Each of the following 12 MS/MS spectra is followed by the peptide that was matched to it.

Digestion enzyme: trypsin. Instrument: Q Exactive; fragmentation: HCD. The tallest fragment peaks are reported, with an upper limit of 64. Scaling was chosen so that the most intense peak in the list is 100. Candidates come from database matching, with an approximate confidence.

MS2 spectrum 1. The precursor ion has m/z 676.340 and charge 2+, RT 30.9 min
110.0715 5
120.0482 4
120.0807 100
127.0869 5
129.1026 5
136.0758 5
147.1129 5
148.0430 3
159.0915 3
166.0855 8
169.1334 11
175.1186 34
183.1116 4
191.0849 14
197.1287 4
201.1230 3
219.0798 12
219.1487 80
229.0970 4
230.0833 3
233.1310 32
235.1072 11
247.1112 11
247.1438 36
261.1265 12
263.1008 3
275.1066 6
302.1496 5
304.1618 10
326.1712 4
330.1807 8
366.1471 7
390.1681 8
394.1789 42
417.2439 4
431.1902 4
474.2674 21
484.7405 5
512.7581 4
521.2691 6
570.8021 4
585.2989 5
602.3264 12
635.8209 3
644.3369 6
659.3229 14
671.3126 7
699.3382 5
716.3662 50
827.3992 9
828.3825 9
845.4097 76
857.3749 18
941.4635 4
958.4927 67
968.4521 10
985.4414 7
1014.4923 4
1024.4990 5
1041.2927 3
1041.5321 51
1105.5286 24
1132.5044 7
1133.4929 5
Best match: FVM(ox)IENQGLER
Match probability: 99%
Modified residues: oxidation on M3 | Elemental formula: C58H94N16O19S | Intensity explained: 75% | Measured neutral mass: 1350.665 Da
Fragment ions: 120.0807 [immonium F], 175.1186 [y1], 219.1487 [a2], 233.1310 [internal-M(ox)I-CO], 247.1112 [internal-VM(ox)], 247.1438 [b2], 261.1265 [internal-M(ox)I], 304.1618 [y2], 330.1807 [b3-CH4SO], 390.1681 [internal-M(ox)IE], 394.1789 [b3], 417.2439 [y3], 474.2674 [y4], 585.2989 [y5-NH3], 602.3264 [y5], 644.3369 [parent-CH4SO 2+], 699.3382 [y6-NH3], 716.3662 [y6], 827.3992 [y7-H2O], 828.3825 [y7-NH3], 845.4097 [y7], 941.4635 [y8-NH3], 958.4927 [y8], 1041.5321 [y9-CH4SO], 1105.5286 [y9]

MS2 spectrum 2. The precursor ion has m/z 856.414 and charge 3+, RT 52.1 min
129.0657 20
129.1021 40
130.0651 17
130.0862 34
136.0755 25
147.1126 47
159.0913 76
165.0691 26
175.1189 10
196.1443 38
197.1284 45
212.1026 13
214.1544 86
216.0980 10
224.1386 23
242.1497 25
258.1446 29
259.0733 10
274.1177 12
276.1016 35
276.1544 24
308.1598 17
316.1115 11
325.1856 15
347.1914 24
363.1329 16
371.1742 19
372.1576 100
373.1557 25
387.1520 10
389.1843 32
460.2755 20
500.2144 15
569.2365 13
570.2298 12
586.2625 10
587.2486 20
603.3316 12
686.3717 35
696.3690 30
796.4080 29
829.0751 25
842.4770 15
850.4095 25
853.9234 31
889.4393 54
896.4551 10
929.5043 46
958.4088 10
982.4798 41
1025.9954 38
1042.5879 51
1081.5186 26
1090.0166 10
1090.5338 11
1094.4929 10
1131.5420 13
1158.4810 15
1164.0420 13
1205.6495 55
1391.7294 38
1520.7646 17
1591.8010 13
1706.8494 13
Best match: QIM(ox)QSWADAEWYLSRPELAEK
Match probability: 99%
Modified residues: oxidation on M3 | Elemental formula: C115H171N29O36S | Intensity explained: 81% | Measured neutral mass: 2566.220 Da
Fragment ions: 129.1021 [y1-H2O], 130.0862 [y1-NH3], 136.0755 [immonium Y], 147.1126 [y1], 159.0913 [immonium W], 214.1544 [a2], 216.0980 [internal-QS], 224.1386 [b2-H2O], 242.1497 [b2], 258.1446 [y2-H2O], 274.1177 [internal-SW], 276.1016 [internal-M(ox)Q], 276.1544 [y2], 316.1115 [internal-DAE], 325.1856 [b3-CH4SO], 347.1914 [y3], 363.1329 [internal-M(ox)QS], 371.1742 [b3-H2O], 372.1576 [b3-NH3], 387.1520 [internal-ADAE], 389.1843 [b3], 460.2755 [y4], 500.2144 [b4-NH3], 586.2625 [b5-H2O], 587.2486 [b5-NH3], 603.3316 [y10 2+], 686.3717 [y6], 696.3690 [y11 2+], 796.4080 [y13 2+], 842.4770 [y7], 850.4095 [parent-H2O 3+], 853.9234 [y14 2+], 889.4393 [y15 2+], 929.5043 [y8], 958.4088 [b8-H2O], 982.4798 [y16 2+], 1025.9954 [y17 2+], 1042.5879 [y9], 1081.5186 [y18-NH3 2+], 1090.0166 [y18 2+], 1158.4810 [b10-H2O], 1205.6495 [y10], 1391.7294 [y11], 1520.7646 [y12], 1591.8010 [y13], 1706.8494 [y14]

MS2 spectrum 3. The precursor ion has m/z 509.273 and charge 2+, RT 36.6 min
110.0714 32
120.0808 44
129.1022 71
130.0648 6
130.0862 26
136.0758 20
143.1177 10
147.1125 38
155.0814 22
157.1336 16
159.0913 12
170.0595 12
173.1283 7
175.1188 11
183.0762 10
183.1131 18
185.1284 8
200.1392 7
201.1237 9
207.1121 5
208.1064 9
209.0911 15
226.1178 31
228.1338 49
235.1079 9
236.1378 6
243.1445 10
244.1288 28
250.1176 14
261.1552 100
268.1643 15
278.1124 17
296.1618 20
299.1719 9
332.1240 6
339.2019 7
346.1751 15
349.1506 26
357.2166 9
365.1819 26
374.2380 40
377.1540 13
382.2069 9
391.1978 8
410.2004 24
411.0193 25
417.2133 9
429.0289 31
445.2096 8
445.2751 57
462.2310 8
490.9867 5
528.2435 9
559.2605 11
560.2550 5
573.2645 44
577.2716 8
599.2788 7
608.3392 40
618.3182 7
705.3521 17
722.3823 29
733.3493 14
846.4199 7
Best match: (pyro)-QALNYAINK
Match probability: 99%
Modified residues: cyclisation to pyroglutamate on the N-terminus | Elemental formula: C46H72N12O14 | Intensity explained: 65% | Measured neutral mass: 1016.531 Da
Fragment ions: 129.1022 [y1-H2O], 130.0862 [y1-NH3], 136.0758 [immonium Y], 147.1125 [y1], 155.0814 [a2], 157.1336 [internal-AL-CO], 183.0762 [b2], 185.1284 [internal-AL], 200.1392 [internal-LN-CO], 207.1121 [internal-YA-CO], 228.1338 [internal-LN], 235.1079 [internal-YA], 243.1445 [y2-H2O], 244.1288 [y2-NH3], 250.1176 [internal-NY-CO], 261.1552 [y2], 268.1643 [a3], 278.1124 [internal-NY], 296.1618 [b3], 299.1719 [internal-ALN], 349.1506 [internal-NYA], 357.2166 [y3-NH3], 374.2380 [y3], 382.2069 [a4], 391.1978 [internal-LNY], 410.2004 [b4], 445.2751 [y4], 462.2310 [internal-ALNY], 573.2645 [b5], 608.3392 [y5], 705.3521 [y6-NH3], 722.3823 [y6]

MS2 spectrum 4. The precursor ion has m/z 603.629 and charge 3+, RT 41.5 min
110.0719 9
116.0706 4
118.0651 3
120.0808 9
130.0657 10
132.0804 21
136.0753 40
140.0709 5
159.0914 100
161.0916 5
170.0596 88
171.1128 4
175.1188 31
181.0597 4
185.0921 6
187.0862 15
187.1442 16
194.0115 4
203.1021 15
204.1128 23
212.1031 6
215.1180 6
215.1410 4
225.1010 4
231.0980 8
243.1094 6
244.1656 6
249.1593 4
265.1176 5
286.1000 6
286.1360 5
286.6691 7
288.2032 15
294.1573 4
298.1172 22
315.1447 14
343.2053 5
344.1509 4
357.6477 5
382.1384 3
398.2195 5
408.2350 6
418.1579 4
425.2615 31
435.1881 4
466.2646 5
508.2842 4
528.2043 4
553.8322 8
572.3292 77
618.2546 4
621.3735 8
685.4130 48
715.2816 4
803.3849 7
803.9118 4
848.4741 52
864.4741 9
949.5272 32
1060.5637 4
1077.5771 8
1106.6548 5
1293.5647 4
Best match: WQTSDNQTYIFHLR
Match probability: 99%
Modified residues: none | Elemental formula: C82H117N23O24 | Intensity explained: 62% | Measured neutral mass: 1807.865 Da
Fragment ions: 110.0719 [immonium H], 120.0808 [immonium F], 136.0753 [immonium Y], 159.0914 [immonium W], 175.1188 [y1], 243.1094 [internal-NQ], 265.1176 [internal-TY], 286.6691 [y4 2+], 288.2032 [y2], 298.1172 [b2-NH3], 315.1447 [b2], 343.2053 [y5 2+], 398.2195 [internal-IFH], 408.2350 [y3-NH3], 418.1579 [internal-TSDN], 425.2615 [y3], 466.2646 [y7-H2O 2+], 572.3292 [y4], 618.2546 [b5], 685.4130 [y5], 803.3849 [y13-NH3 2+], 848.4741 [y6], 949.5272 [y7], 1060.5637 [y8-NH3], 1077.5771 [y8]

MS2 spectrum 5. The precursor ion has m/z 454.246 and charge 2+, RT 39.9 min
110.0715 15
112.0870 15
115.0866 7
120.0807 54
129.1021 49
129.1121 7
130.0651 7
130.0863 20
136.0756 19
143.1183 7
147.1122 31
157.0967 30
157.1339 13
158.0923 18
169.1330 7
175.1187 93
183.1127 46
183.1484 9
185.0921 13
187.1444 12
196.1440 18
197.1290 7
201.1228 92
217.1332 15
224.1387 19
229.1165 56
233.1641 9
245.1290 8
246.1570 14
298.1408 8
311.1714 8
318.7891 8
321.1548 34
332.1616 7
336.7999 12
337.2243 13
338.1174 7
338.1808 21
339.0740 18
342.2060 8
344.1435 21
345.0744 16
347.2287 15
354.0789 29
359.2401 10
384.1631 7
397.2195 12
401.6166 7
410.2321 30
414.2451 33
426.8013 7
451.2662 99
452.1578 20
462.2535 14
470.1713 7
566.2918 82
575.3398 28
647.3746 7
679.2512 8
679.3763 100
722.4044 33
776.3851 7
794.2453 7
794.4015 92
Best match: LDLDIYR
Match probability: 99%
Modified residues: none | Elemental formula: C41H66N10O13 | Intensity explained: 49% | Measured neutral mass: 906.477 Da
Fragment ions: 112.0870 [immonium R-NH3], 129.1121 [immonium R], 136.0756 [immonium Y], 158.0923 [y1-NH3], 175.1187 [y1], 201.1228 [a2], 229.1165 [b2], 321.1548 [y2-NH3], 338.1808 [y2], 342.2060 [b3], 344.1435 [internal-DLD], 451.2662 [y3], 566.2918 [y4], 679.3763 [y5], 776.3851 [y6-H2O], 794.4015 [y6]

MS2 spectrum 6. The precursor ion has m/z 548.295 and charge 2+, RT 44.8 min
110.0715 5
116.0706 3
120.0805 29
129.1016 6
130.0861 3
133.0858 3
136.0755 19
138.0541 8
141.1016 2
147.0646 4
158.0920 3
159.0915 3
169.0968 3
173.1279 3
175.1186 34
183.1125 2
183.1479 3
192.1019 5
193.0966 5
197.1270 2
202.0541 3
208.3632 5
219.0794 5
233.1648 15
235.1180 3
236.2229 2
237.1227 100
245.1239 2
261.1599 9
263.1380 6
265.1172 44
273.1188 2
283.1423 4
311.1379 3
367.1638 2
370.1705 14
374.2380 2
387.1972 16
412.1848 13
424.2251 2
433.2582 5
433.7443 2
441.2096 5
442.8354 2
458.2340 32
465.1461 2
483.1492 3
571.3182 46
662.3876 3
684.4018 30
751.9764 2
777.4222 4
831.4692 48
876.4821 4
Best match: TYFLLAPDR
Match probability: 99%
Modified residues: none | Elemental formula: C52H78N12O14 | Intensity explained: 80% | Measured neutral mass: 1094.575 Da
Fragment ions: 120.0805 [immonium F], 136.0755 [immonium Y], 141.1016 [internal-AP-CO], 158.0920 [y1-NH3], 169.0968 [internal-AP], 175.1186 [y1], 233.1648 [internal-FL-CO], 237.1227 [a2], 261.1599 [internal-FL], 265.1172 [b2], 273.1188 [y2-NH3], 283.1423 [internal-YF-CO], 311.1379 [internal-YF], 370.1705 [y3-NH3], 387.1972 [y3], 412.1848 [b3], 441.2096 [y4-NH3], 458.2340 [y4], 571.3182 [y5], 684.4018 [y6], 831.4692 [y7]

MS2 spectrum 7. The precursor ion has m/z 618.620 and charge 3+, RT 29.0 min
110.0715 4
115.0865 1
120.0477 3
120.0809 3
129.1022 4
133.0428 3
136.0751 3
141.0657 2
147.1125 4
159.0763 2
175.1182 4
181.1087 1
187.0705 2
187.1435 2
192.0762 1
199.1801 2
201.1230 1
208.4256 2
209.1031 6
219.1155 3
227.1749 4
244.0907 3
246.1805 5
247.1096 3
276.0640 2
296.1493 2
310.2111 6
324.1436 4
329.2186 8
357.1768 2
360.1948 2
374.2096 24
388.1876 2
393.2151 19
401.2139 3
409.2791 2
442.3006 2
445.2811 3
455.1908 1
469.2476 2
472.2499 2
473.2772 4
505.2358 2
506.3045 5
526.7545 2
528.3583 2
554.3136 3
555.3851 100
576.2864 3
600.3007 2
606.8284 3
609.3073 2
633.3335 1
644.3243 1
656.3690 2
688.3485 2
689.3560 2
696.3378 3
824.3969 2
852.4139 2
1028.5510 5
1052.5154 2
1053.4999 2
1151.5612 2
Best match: ADC(cam)DQLVDLQSHAPER
Match probability: 90%
Modified residues: carbamidomethylation on C3 | Elemental formula: C75H120N24O29S | Intensity explained: 13% | Measured neutral mass: 1852.838 Da
Fragment ions: 110.0715 [immonium H], 133.0428 [immonium C(cam)], 159.0763 [a2], 175.1182 [y1], 187.0705 [b2], 296.1493 [y5-H2O 2+], 401.2139 [y3], 469.2476 [y8 2+], 472.2499 [y4], 526.7545 [y9 2+], 576.2864 [y10 2+], 609.3073 [y5], 688.3485 [y12-NH3 2+], 696.3378 [y6], 824.3969 [y7], 1052.5154 [y9], 1151.5612 [y10]

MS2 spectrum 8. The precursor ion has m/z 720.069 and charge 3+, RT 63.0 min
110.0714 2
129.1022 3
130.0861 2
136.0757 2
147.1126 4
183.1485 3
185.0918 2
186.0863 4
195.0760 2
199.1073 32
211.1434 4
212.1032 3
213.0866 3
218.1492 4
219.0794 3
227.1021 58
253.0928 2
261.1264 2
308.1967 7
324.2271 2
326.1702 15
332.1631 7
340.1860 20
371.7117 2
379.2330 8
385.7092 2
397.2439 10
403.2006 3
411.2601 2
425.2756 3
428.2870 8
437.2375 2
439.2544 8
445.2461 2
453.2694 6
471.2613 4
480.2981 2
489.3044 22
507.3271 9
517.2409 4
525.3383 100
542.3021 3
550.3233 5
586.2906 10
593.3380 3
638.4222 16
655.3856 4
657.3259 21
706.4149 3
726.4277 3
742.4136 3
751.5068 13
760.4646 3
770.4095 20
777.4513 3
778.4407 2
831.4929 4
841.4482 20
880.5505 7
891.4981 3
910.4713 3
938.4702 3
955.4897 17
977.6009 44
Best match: DPLIM(ox)ALANPEPEILPPLAK
Match probability: 99%
Modified residues: oxidation on M5 | Elemental formula: C99H164N22O29S | Intensity explained: 90% | Measured neutral mass: 2157.185 Da
Fragment ions: 129.1022 [y1-H2O], 130.0861 [y1-NH3], 147.1126 [y1], 183.1485 [internal-PL-CO], 185.0918 [a2], 186.0863 [internal-AN], 195.0760 [b2-H2O], 199.1073 [internal-PE-CO], 211.1434 [internal-PL], 212.1032 [internal-NP], 213.0866 [b2], 218.1492 [y2], 219.0794 [internal-M(ox)A], 227.1021 [internal-PE], 261.1264 [internal-IM(ox)], 308.1967 [internal-LPP], 324.2271 [internal-PLI], 326.1702 [b3], 332.1631 [internal-IM(ox)A], 340.1860 [internal-PEI], 379.2330 [internal-PPLA], 403.2006 [internal-M(ox)ALA], 411.2601 [y4-NH3], 428.2870 [y4], 439.2544 [b4], 445.2461 [internal-LIM(ox)A], 453.2694 [internal-PEIL], 471.2613 [internal-PLIM(ox)], 480.2981 [y9-H2O 2+], 489.3044 [y9 2+], 525.3383 [y5], 542.3021 [internal-PLIM(ox)A], 550.3233 [internal-PEILP], 586.2906 [b5], 638.4222 [y6], 655.3856 [internal-PLIM(ox)AL], 657.3259 [b6], 706.4149 [b7-CH4SO], 742.4136 [a7], 751.5068 [y7], 770.4095 [b7], 777.4513 [b8-CH4SO], 778.4407 [y15-NH3 2+], 841.4482 [b8], 880.5505 [y8], 938.4702 [b9-NH3], 955.4897 [b9], 977.6009 [y9]

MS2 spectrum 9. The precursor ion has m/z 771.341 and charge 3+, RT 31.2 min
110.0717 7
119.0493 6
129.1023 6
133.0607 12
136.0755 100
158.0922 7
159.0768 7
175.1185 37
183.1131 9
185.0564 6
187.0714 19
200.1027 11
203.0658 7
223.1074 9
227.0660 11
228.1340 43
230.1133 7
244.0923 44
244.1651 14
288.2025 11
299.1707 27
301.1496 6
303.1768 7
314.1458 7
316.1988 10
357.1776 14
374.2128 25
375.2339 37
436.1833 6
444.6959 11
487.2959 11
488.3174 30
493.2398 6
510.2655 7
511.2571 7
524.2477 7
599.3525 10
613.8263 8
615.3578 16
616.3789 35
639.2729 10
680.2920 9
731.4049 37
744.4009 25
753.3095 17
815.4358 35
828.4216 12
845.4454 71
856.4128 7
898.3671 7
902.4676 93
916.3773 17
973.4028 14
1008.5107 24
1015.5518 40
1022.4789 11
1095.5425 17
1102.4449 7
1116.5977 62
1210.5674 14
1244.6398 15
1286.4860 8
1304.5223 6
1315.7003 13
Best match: LDGHTDNYGEDSYNDQLSLR
Match probability: 99%
Modified residues: none | Elemental formula: C96H142N28O39 | Intensity explained: 51% | Measured neutral mass: 2311.001 Da
Fragment ions: 110.0717 [immonium H], 136.0755 [immonium Y], 158.0922 [y1-NH3], 159.0768 [internal-GE-CO], 175.1185 [y1], 185.0564 [internal-DS-H2O], 187.0714 [internal-GE], 203.0658 [internal-DS], 244.0923 [internal-DQ], 288.2025 [y2], 357.1776 [internal-DQL], 375.2339 [y3], 488.3174 [y4], 524.2477 [b5], 599.3525 [y5-NH3], 616.3789 [y5], 639.2729 [b6], 731.4049 [y6], 753.3095 [b7], 828.4216 [y7-NH3], 845.4454 [y7], 898.3671 [b8-H2O], 916.3773 [b8], 973.4028 [b9], 1008.5107 [y8], 1095.5425 [y9], 1102.4449 [b10], 1210.5674 [y10], 1286.4860 [b12-H2O]

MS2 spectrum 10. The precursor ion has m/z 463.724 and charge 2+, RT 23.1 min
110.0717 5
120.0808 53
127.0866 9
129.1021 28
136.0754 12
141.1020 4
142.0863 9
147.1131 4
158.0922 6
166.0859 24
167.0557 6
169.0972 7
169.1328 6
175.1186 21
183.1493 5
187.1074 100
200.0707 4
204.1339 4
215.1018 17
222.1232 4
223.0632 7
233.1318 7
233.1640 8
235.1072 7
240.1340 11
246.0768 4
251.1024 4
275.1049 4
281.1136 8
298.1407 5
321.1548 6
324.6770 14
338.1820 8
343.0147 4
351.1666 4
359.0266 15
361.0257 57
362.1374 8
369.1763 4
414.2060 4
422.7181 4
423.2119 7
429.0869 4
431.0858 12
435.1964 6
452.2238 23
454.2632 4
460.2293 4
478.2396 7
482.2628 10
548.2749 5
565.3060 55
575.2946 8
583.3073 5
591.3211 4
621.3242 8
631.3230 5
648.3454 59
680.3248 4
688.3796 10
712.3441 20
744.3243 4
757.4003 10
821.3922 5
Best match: DVM(ox)LNYR
Match probability: 99%
Modified residues: oxidation on M3 | Elemental formula: C39H63N11O13S | Intensity explained: 43% | Measured neutral mass: 925.433 Da
Fragment ions: 136.0754 [immonium Y], 158.0922 [y1-NH3], 175.1186 [y1], 187.1074 [a2], 215.1018 [b2], 298.1407 [b3-CH4SO], 321.1548 [y2-NH3], 338.1820 [y2], 362.1374 [b3], 435.1964 [y3-NH3], 452.2238 [y3], 565.3060 [y4], 648.3454 [y5-CH4SO], 712.3441 [y5]

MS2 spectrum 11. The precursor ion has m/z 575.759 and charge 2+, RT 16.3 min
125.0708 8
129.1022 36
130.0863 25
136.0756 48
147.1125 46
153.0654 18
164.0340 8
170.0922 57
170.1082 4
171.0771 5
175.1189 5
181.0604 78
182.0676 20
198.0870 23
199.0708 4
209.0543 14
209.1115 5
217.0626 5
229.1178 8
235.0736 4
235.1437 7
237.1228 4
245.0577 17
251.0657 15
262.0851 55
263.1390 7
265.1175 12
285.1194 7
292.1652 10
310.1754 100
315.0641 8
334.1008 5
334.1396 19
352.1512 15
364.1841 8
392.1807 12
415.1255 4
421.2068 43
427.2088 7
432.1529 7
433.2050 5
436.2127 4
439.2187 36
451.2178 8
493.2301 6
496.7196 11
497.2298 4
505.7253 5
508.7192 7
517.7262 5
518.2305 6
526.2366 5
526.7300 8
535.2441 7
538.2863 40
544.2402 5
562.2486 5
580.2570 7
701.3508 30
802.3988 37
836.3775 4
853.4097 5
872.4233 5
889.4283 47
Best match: NM(ox)STYVEYK
Match probability: 99%
Modified residues: oxidation on M2 | Elemental formula: C50H75N11O18S | Intensity explained: 67% | Measured neutral mass: 1149.503 Da
Fragment ions: 129.1022 [y1-H2O], 130.0863 [y1-NH3], 136.0756 [immonium Y], 147.1125 [y1], 198.0870 [b2-CH4SO], 217.0626 [internal-M(ox)S-H2O], 229.1178 [internal-VE], 235.0736 [internal-M(ox)S], 235.1437 [internal-YV-CO], 237.1228 [internal-TY-CO], 245.0577 [b2-NH3], 262.0851 [b2], 263.1390 [internal-YV], 265.1175 [internal-TY], 285.1194 [b3-CH4SO], 292.1652 [y2-H2O], 310.1754 [y2], 334.1396 [internal-STY-H2O], 352.1512 [internal-STY], 364.1841 [internal-TYV], 392.1807 [internal-YVE], 421.2068 [y3-H2O], 432.1529 [b4-H2O], 436.2127 [y7-H2O 2+], 439.2187 [y3], 451.2178 [internal-STYV], 493.2301 [internal-TYVE], 538.2863 [y4], 701.3508 [y5], 802.3988 [y6], 889.4283 [y7]

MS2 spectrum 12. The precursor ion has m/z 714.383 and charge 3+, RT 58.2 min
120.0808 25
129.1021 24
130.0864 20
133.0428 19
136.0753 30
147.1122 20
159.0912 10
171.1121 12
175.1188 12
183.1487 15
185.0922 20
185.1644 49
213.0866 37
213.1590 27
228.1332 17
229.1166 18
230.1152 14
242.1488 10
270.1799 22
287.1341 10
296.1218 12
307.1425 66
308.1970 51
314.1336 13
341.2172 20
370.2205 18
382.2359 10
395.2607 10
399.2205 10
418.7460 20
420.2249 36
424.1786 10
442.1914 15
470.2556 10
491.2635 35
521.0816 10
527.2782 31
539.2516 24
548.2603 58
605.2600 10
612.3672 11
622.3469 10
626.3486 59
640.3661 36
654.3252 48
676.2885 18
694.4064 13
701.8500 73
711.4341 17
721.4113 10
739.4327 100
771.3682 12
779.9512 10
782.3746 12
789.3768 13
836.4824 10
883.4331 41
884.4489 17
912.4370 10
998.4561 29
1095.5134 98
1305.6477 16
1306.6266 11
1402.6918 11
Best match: VLGAVEGLPPLPDTQYALC(cam)K
Match probability: 99%
Modified residues: carbamidomethylation on C19 | Elemental formula: C97H157N23O29S | Intensity explained: 75% | Measured neutral mass: 2140.127 Da
Fragment ions: 129.1021 [y1-H2O], 130.0864 [y1-NH3], 133.0428 [immonium C(cam)], 136.0753 [immonium Y], 147.1122 [y1], 171.1121 [internal-LG], 185.0922 [internal-PD-CO], 185.1644 [a2], 213.0866 [internal-PD], 213.1590 [b2], 228.1332 [internal-GAV], 229.1166 [internal-VE], 242.1488 [internal-LGA], 270.1799 [b3], 296.1218 [internal-PDT-H2O], 307.1425 [y2], 308.1970 [internal-LPP], 314.1336 [internal-PDT], 341.2172 [b4], 399.2205 [internal-VEGL], 420.2249 [y3], 442.1914 [internal-PDTQ], 491.2635 [y4], 539.2516 [y9-H2O 2+], 548.2603 [y9 2+], 626.3486 [b7], 654.3252 [y5], 676.2885 [internal-PDTQYA], 701.8500 [y12 2+], 711.4341 [a8], 739.4327 [b8], 836.4824 [b9], 883.4331 [y7], 998.4561 [y8], 1095.5134 [y9], 1305.6477 [y11], 1402.6918 [y12]